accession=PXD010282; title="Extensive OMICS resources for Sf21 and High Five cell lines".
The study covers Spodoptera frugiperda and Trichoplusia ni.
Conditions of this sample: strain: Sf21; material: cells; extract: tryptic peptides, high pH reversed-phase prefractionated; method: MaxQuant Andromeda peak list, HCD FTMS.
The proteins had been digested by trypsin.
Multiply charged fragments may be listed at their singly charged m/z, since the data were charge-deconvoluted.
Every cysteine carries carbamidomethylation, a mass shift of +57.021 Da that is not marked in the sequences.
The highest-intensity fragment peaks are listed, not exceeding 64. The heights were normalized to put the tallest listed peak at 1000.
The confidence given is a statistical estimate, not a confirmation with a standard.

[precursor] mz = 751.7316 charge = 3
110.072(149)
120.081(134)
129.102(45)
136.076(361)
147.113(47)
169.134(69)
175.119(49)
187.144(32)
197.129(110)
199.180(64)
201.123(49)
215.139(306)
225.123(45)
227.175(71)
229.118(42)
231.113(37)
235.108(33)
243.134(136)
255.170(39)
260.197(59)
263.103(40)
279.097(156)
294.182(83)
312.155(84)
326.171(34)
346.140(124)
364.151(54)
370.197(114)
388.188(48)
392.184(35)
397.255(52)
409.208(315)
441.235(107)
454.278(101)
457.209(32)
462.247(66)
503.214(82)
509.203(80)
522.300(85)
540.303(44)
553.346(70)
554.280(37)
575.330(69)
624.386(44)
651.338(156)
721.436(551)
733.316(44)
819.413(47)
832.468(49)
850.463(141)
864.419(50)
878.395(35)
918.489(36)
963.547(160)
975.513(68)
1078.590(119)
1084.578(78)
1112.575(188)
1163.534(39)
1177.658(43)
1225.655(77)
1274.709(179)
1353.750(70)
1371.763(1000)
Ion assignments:
mz,ion
147.113,y1 +K
260.197,y2 +L
397.255,y3 +H
454.278,y4 +G
553.346,y5 +V
624.386,y6 +A
721.436,y7 +P
1078.590,y10 +DLE
1177.658,y11 +V
1274.709,y12 +P
1371.763,y13 +P
243.134,b2 +EL
129.102,y1-H2O
832.468,y8-H2O
1353.750,y13-H2O
225.123,b2-H2O
388.188,b3-H2O
503.214,b4-H2O
864.419,b7-H2O
215.139,a2
169.134,internal PV-CO
197.129,internal PV
201.123,internal DL-CO
229.118,internal DL
235.108,internal DF-CO
263.103,internal DF
279.097,internal YD
294.182,internal PPV
312.155,internal PVD
346.140,internal DFT-H2O
364.151,internal DFT
392.184,internal LYD
409.208,internal PPVD
462.247,internal PAVGH
554.280,internal PVDLE
575.330,internal PAVGHL
651.338,internal PPVDLE
110.072,immonium H
120.081,immonium F
136.076,immonium Y
Suggested sequence: ELYDFTIPPVDLEPAVGHLK 0.99
PTMs: none | Chemical formula: C106H161N23O31 | Monoisotopic mass: 2252.1729 Da | Explained intensity: 76% | Bonds covered: 12 of 19 | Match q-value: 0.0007 | Neutral mass: 2252.173 Da